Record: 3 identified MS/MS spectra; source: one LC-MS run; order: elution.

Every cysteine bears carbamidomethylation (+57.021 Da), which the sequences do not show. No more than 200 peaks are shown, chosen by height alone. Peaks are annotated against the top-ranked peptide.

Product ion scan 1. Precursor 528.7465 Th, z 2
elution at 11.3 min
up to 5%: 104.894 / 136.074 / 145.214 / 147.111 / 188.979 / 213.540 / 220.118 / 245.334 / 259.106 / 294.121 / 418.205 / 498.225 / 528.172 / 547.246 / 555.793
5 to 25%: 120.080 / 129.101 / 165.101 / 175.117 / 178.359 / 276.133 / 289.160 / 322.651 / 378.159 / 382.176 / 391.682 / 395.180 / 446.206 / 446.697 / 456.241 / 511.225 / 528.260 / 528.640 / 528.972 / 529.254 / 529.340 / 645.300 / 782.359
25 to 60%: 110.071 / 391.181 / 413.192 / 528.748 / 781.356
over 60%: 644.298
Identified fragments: y1 +R 175.117 | y2 +N 289.160 | y3 +E 418.205 | y4 +E 547.246 | y5 +P 644.298 | y5(2+) 322.651 | y6 +H 781.356 | y6(2+) 391.181 | b2 +FQ 276.133 | b3 +H 413.192 | y6-H2O(2+) 382.176 | y7-H2O(2+) 446.206 | y7-NH3(2+) 446.697 | b2-NH3 259.106 | b3-H2O 395.180 | parent(2+) 528.748 | imm H 110.071 | imm F 120.080 | y6(2+) iso1 391.682 | parent(2+) iso1 529.254 | y5 iso1 645.300 | y6 iso1 782.359
First choice: FQHPEENR - firm, 99%
Formula: C45H65N15O15 | Intensity explained: 77% | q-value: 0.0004 | Neutral mass: 1055.478 Da

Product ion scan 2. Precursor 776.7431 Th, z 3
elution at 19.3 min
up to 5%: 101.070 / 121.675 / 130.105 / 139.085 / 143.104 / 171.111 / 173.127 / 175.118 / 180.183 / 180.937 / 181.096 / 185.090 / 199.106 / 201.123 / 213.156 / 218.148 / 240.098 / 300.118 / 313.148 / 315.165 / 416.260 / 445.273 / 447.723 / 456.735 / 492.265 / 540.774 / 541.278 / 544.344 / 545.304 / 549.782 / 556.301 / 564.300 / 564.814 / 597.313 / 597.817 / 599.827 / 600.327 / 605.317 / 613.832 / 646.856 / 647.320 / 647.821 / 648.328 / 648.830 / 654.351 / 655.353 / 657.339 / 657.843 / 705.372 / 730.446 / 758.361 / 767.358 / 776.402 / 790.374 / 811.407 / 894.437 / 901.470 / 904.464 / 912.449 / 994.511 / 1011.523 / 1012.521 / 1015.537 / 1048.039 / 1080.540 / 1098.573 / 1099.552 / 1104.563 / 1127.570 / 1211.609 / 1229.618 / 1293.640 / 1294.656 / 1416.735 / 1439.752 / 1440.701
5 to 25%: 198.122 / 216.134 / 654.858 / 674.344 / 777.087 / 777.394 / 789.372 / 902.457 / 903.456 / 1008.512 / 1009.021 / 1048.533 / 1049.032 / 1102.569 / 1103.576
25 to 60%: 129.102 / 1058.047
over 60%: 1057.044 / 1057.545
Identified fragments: y1 +R 175.118 | y3 +QL 416.260 | y4 +E 545.304 | y5 +E 674.344 | y6 +D 789.372 | y7 +I 902.457 | y8 +I 1015.537 | y9 +S 1102.569 | y12 +NTV 1416.735 | y17(2+) 1008.512 | y18(2+) +P 1057.044 | b2 +SK 216.134 | b10 1127.570 | b10(2+) 564.300 | b11(2+) +V 613.832 | b12(2+) +S 657.339 | y18-H2O(2+) 1048.039 | y18-NH3(2+) 1048.533 | b2-H2O 198.122 | b2-NH3 199.106 | b11-NH3(2+) 605.317 | b13-NH3(2+) 705.372 | internal TV-CO 173.127 | internal PS 185.090 | internal TV 201.123 | internal PSQ 313.148 | internal NTV 315.165 | imm Q 101.070 | b12(2+) iso1 657.843 | y6 iso1 790.374 | y7 iso1 903.456 | y7 iso2 904.464 | y17(2+) iso1 1009.021 | y18-NH3(2+) iso1 1049.032 | y18(2+) iso1 1057.545 | y18(2+) iso2 1058.047 | y9 iso1 1103.576
First choice: SKPSQIRDNTVSIIDEEQLR - firm, 99%
Formula: C97H166N30O36 | Intensity explained: 67% | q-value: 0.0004 | Neutral mass: 2327.207 Da

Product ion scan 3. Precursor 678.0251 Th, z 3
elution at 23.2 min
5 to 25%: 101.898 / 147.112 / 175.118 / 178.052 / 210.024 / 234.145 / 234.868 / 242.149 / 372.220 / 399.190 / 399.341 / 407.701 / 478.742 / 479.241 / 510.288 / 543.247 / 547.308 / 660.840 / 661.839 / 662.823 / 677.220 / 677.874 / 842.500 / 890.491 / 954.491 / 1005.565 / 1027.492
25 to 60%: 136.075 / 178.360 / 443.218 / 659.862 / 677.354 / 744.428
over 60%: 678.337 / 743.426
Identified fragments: y1 +K 147.112 | y2 +S 234.145 | y5 +VVD 547.308 | y7 +PV 743.426 | y7(2+) 372.220 | y8 +V 842.500 | y9 +Y 1005.565 | b10 1027.492 | internal PVVVD 510.288 | imm Y 136.075 | y7 iso1 744.428
First choice: QDLEQSLAAAYVPVVVDSK - good, 90%
Formula: C90H146N22O31 | Intensity explained: 40% | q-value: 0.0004 | Neutral mass: 2031.053 Da

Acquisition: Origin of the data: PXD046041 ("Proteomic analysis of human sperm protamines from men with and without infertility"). In terms of species, the sample is from Homo sapiens. The study assesses protamine isoforms and post-translational modifications in human sperm to find how they differ in infertile men with reduced sperm motility or low sperm count. Sperm from fertile normozoospermic men, infertile asthenozoospermic men and infertile oligoasthenoteratozoospermic men were analysed by top-down and bottom-up LC-MS. These bottom-up runs digest gel-isolated protamine bands with trypsin, chymotrypsin or elastase. Recorded for this sample: material: sperm; extract: acid-extracted protamines, gel bands of protamine 1 and 2. Enzyme: trypsin. Data acquired on Orbitrap Fusion Lumos.